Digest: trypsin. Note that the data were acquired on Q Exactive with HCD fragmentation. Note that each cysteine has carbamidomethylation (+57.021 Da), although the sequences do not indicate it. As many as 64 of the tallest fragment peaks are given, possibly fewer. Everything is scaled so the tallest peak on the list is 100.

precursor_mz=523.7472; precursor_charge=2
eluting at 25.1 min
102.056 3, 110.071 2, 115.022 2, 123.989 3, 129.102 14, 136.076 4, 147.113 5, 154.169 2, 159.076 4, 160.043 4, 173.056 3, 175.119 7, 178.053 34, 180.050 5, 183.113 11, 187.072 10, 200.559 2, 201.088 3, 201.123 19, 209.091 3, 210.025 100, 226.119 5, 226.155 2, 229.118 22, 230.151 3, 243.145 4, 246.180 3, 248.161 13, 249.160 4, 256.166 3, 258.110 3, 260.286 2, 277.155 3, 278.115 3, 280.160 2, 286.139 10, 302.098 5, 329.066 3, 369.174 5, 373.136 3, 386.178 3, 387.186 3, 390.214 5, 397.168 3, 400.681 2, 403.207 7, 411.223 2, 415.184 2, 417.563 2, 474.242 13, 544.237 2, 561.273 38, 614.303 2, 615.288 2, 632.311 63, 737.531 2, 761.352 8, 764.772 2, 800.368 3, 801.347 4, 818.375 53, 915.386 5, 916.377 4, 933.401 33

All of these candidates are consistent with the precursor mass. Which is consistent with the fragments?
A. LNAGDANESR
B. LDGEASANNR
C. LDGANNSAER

B
Per candidate, the matched b and y ions number 2 for A, 11 for B and 6 for C.

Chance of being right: 85%
Not ruled out: IDGEASANNR (15%)
Explained peaks for the leading candidate:
ion	m/z
y1	175.119
y3	403.207
y4	474.242
y5	561.273
y6	632.311
y7	761.352
y8	818.375
y9	933.401
b2	229.118
b3	286.139
b4	415.184
y3-NH3	386.178
y6-H2O	614.303
y6-NH3	615.288
y8-H2O	800.368
y8-NH3	801.347
y8-H2O^2	400.681
y9-H2O	915.386
y9-NH3	916.377
b4-H2O	397.168
a2	201.123
a4	387.186
internal-AS	159.076
internal-DG	173.056
internal-GE	187.072
internal-EA	201.088
internal-GEA	258.110
internal-DGE	302.098
internal-DGEA	373.136
Imm-E	102.056